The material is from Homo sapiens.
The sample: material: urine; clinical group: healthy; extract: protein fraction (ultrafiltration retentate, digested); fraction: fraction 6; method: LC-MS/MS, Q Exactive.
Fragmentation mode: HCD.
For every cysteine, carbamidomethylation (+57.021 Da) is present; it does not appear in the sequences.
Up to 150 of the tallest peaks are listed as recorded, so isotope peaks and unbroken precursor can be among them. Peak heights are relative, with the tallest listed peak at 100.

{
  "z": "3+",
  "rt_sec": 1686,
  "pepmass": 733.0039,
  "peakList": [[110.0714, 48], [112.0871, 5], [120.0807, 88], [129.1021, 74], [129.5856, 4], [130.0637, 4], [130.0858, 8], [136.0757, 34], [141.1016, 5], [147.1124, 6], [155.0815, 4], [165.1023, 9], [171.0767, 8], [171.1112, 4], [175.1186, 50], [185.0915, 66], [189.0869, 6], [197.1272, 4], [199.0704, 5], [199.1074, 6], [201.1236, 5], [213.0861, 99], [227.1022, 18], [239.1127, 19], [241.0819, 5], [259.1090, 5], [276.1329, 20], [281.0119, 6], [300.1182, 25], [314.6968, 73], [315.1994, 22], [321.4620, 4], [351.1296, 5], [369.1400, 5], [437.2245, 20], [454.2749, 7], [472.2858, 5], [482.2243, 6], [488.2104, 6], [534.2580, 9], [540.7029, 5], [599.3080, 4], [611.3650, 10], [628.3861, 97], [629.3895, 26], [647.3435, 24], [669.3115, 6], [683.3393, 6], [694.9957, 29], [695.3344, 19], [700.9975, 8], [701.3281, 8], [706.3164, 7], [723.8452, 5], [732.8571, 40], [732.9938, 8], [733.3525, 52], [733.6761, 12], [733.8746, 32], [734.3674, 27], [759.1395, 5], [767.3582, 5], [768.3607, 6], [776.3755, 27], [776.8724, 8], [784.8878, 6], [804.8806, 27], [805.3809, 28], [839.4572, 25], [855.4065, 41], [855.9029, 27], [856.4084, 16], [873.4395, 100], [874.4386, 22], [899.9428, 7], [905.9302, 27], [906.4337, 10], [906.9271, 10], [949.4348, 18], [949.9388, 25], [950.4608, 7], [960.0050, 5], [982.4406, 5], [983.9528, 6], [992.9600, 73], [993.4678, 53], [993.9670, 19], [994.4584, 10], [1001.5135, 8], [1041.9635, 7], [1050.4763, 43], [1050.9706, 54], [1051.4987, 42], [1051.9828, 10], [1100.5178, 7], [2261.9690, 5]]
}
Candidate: PDSSTTGPWCYTTDPTVRR
Confidence in the match: 0.99
PTMs: only the fixed ones | Elemental formula: C93H141N27O33S | Intensity explained: 53% | Protein match: Prothrombin (F2, P00734) | Measured neutral mass: 2195.990 Da
Ions assigned:
* 213.0861 = b2
* 628.3861 = y5
* 314.6968 = y5^2
* 992.9600 = y17^2
* 185.0915 = a2
* 1050.9706 = y18^2+i
* 993.4678 = y17^2+i
* 175.1186 = y1
* 1050.4763 = y18^2
* 855.4065 = y14^2
* 136.0757 = imm. Y
* 805.3809 = y13^2+i
* 776.3755 = y12^2
* 855.9029 = y14^2+i
* 905.9302 = y15^2
* 804.8806 = y13^2
* 629.3895 = y5+i
* 300.1182 = b3
* 949.9388 = y16^2+i
* 315.1994 = y5^2+i
* 993.9670 = y17^2+2i
* 949.4348 = y16^2
* 856.4084 = y14^2+2i
* 611.3650 = y5-17
* 906.9271 = y15^2+2i
* 906.4337 = y15^2+i
* 776.8724 = y12^2+i
* 171.0767 = int. ST-18
* 454.2749 = int. PTVR
* 1041.9635 = y18-17^2
* 199.1074 = int. PT
* 983.9528 = y17-18^2
* 189.0869 = int. ST
* 201.1236 = int. TV
* 369.1400 = b4-18
* 112.0871 = imm. R-17
* 767.3582 = y12-18^2
* 171.1112 = int. PT-28
* 155.0815 = int. GP